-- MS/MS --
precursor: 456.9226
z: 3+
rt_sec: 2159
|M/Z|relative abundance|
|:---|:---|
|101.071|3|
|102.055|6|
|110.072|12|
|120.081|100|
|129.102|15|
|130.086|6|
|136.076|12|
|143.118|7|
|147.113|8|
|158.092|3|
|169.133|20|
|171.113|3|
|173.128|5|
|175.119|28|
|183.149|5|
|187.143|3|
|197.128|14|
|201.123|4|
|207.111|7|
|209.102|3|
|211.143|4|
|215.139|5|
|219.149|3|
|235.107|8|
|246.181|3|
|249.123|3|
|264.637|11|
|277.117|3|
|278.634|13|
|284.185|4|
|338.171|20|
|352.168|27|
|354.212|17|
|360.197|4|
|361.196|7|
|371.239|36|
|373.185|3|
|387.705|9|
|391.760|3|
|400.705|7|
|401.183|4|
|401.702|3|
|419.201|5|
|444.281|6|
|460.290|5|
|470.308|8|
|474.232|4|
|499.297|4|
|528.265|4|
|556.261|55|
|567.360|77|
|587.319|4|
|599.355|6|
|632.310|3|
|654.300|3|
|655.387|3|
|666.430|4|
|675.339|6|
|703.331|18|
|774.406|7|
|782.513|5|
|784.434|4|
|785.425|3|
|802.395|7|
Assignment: FRDHFVPVPVR
Certainty: 99%
Modified residues: none; Elemental formula: C65H97N19O14; Share of listed intensity explained: 67%; Bond coverage: 7 of 10
Ions assigned:
175.119 y1
371.239 y3
470.308 y4
567.360 y5
284.185 y5++
666.430 y6
419.201 b3
556.261 b4
278.634 b4++
703.331 b5
352.168 b5++
802.395 b6
401.702 b6++
158.092 y1-NH3
354.212 y3-NH3
528.265 a4
675.339 a5
774.406 a6
169.133 internal VP-CO
197.128 internal VP
110.072 Imm-H
120.081 Imm-F

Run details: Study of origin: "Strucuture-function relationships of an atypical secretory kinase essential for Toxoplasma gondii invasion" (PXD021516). The sample was obtained from Toxoplasma gondii GT1. RON4 immunoprecipitate run into SDS-PAGE gel, in-gel trypsin digestion, nanoLC (Easy nLC 1000, C18) on Q Exactive Plus Orbitrap. Proteins were proteolysed with trypsin. MS/MS acquired on Q Exactive Plus.